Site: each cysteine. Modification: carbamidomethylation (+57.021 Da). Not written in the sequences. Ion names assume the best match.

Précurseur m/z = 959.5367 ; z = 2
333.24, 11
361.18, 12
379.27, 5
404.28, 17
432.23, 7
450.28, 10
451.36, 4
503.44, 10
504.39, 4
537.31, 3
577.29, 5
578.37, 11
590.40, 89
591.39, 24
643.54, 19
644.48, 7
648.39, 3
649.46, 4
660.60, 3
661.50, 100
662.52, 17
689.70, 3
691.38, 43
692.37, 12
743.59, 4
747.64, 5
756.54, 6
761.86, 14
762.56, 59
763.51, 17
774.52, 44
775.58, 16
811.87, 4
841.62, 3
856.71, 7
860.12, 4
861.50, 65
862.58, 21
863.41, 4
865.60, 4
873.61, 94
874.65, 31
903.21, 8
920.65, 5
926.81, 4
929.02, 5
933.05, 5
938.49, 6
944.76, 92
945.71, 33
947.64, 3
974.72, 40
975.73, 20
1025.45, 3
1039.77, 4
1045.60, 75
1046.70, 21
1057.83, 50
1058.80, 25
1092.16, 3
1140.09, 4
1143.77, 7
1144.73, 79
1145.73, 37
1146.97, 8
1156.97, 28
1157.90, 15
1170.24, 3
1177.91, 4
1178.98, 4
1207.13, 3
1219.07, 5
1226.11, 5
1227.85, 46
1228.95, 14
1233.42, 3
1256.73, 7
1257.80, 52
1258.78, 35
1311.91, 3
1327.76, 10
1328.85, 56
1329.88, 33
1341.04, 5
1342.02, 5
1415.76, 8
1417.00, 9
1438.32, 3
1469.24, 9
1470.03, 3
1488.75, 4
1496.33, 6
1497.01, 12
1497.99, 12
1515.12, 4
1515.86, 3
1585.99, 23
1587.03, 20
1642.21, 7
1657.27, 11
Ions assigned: [(333.24, "y3"), (404.28, "y4"), (503.44, "y5"), (590.40, "y6"), (661.50, "y7"), (774.52, "y8"), (873.61, "y9"), (944.76, "y10"), (1057.83, "y11"), (1156.97, "y12"), (1227.85, "y13"), (1341.04, "y14"), (379.27, "b3"), (450.28, "b4"), (578.37, "b5"), (691.38, "b6"), (762.56, "b7"), (861.50, "b8"), (974.72, "b9"), (1045.60, "b10"), (1144.73, "b11"), (1257.80, "b12"), (1328.85, "b13"), (1415.76, "b14"), (1585.99, "b16"), (756.54, "y8-H2O"), (1039.77, "y11-H2O"), (361.18, "b3-H2O"), (432.23, "b4-H2O"), (1311.91, "b13-NH3"), (1497.01, "b15-H2O"), (451.36, "b4 M+1"), (504.39, "y5 M+1"), (591.39, "y6 M+1"), (662.52, "y7 M+1"), (692.37, "b6 M+1"), (763.51, "b7 M+1"), (775.58, "y8 M+1"), (862.58, "b8 M+1"), (874.65, "y9 M+1"), (945.71, "y10 M+1"), (975.73, "b9 M+1"), (1046.70, "b10 M+1"), (1058.80, "y11 M+1"), (1145.73, "b11 M+1"), (1157.90, "y12 M+1"), (1228.95, "y13 M+1"), (1258.78, "b12 M+1"), (1329.88, "b13 M+1"), (1342.02, "y14 M+1"), (1497.99, "b15-H2O M+1"), (1587.03, "b16 M+1")]
Candidate peptides:
* [+43.0058]-AYTAQIAVLAVLASVAADK	90%
PTMs: carbamylation on the N-terminus; Formula: C86H144N22O27; Source protein: Glutamine--fructose-6-phosphate aminotransferase [isomerizing] (glmS, P0CI73); Organism: Bacillus subtilis; Observed mass: 1917.059 Da; Order taken from the database: A1-T3, A17-K19

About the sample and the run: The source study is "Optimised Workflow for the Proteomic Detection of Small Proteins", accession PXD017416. Sample species: Bacillus subtilis subsp. subtilis str. 168. Conditions of this sample: strain: 168 trp+; material: cells; extract: Lys-C digest; method: LTQ Orbitrap Elite, CID. Fragmentation by CID. Fragment m/z values are accurate only to about 0.5.